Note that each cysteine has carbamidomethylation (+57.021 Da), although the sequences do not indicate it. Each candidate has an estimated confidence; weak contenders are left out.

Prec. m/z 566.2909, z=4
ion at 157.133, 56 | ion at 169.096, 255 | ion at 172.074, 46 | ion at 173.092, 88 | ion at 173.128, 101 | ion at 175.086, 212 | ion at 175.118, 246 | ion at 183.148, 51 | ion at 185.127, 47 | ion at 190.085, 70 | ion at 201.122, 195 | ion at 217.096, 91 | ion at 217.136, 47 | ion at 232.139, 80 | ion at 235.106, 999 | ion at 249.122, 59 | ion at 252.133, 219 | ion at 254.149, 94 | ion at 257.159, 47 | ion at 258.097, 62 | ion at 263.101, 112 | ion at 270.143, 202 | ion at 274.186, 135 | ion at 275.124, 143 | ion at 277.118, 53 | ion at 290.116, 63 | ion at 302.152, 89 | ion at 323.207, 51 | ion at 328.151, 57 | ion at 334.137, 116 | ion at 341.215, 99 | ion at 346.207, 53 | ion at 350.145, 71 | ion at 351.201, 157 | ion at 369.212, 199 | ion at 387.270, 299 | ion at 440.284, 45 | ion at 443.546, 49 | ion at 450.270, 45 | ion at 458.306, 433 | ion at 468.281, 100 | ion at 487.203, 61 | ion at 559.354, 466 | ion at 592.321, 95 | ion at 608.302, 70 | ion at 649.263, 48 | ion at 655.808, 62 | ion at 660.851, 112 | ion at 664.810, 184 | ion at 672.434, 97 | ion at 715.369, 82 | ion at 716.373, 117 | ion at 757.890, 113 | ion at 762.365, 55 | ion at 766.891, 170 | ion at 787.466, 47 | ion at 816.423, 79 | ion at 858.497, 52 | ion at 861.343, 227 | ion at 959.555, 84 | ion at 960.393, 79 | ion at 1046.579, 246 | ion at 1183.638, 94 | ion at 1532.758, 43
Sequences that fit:
1) DFPATVVPDHHSTADITALVR (0.99)
PTMs: none | Chemical formula: C100H156N28O32 | Monoisotopic mass: 2261.1440 Da | Precursor mass error: -4.2 ppm | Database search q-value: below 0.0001 | Protein match: Putative Heavy metal efflux system, membrane fusion protein (NITMOv2_2615, A0A0K2GDK0) | Neutral mass: 2261.134 Da | Residues the ladder does not order: P3-V6, P8-D9
Identified fragments: 157.13 = internal AL-CO, 169.10 = internal PA, 173.09 = internal AT, 173.13 = internal TV-CO, 175.12 = y1, 185.13 = internal AL, 201.12 = internal TV, 235.11 = a2, 252.13 = internal PAT-H2O, 257.16 = y2-NH3, 263.10 = b2, 270.14 = internal PAT, 274.19 = y2, 275.12 = internal HH, 350.15 = internal PDH, 369.21 = internal PATV, 387.27 = y3, 458.31 = y4, 468.28 = internal PATVV, 487.20 = internal PDHH, 559.35 = y5, 592.32 = y11++, 660.85 = y12++, 672.43 = y6, 716.37 = y20+++, 757.89 = y14-H2O++, 766.89 = y14++, 787.47 = y7, 816.42 = y15++, 858.50 = y8, 959.56 = y9, 1046.58 = y10, 1183.64 = y11

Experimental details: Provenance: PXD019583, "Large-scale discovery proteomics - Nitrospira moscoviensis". Organism(s): Nitrospira moscoviensis. The sample: run type: fraction series; strain: M-1; genome: NZ_CP011801.1; material: cells; medium: NOB mineral salts medium with nitrite; setting: membrane bioreactor, steady state; extract: soluble protein fraction, high pH reversed-phase fractionated; fraction: high pH fraction 6. Digest: trypsin. The measurements were made on Q Exactive.